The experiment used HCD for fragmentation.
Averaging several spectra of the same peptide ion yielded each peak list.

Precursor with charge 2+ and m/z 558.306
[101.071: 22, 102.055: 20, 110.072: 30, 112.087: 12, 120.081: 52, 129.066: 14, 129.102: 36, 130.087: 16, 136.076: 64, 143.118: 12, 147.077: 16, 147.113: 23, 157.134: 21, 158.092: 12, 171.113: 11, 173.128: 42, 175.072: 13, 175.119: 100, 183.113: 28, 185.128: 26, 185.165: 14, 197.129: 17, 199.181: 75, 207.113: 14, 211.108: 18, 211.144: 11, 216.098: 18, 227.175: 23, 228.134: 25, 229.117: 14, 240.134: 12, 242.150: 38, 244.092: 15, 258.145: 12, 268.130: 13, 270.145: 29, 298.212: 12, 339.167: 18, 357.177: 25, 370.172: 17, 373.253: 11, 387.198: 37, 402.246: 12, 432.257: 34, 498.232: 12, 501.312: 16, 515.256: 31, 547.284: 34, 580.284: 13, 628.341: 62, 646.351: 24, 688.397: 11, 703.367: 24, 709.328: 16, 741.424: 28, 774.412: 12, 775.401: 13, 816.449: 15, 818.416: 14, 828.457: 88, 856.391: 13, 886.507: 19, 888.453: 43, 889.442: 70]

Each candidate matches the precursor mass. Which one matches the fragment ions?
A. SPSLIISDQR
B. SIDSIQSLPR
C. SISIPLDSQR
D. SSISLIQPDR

D; SSISLIQPDR. Matched b and y ion counts: 1 for A, 1 for B, 2 for C and 7 for D.

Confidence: 0.99
Explained peaks: y1 at 175.119; y7 at 828.457; y5 at 628.341; y3 at 387.198; y4 at 515.256; b3-H2O at 270.145; y6 at 741.424; b4-H2O at 357.177; Q immonium at 101.071; y3-NH3 at 370.172; a2 at 147.077; b2 at 175.072; y1-NH3 at 158.092; y4-NH3 at 498.232; R-NH3 immonium at 112.087